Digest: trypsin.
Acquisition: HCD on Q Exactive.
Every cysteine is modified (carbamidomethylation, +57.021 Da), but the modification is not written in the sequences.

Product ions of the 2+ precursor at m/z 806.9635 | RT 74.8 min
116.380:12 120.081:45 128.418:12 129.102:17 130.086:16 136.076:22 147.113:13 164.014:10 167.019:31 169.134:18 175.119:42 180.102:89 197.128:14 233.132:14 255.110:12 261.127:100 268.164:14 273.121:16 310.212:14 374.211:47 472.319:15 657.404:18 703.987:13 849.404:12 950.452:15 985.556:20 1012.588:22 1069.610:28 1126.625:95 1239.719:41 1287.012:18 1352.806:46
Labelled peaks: b_2 = 261.127, y_12 = 1126.625, b_3 = 374.211, y_14 = 1352.806, y_1 = 175.119, y_13 = 1239.719, y_11 = 1069.610, y_10 = 1012.588, y_6 = 657.404, y_4 = 472.319, b_3-64 = 310.212, b_2-64 = 197.128, a_2 = 233.132
Peptide: LM(+15.99)LLGGGNALGQALIR - almost certain
Theoretical neutral mass: 1611.9130 Da
Error: -0.4 ppm
Intensity explained: 55%
Observed mass: 1611.912 Da
Order taken from the database: L1-M2, G7-L10, G11-Q12, A13-I15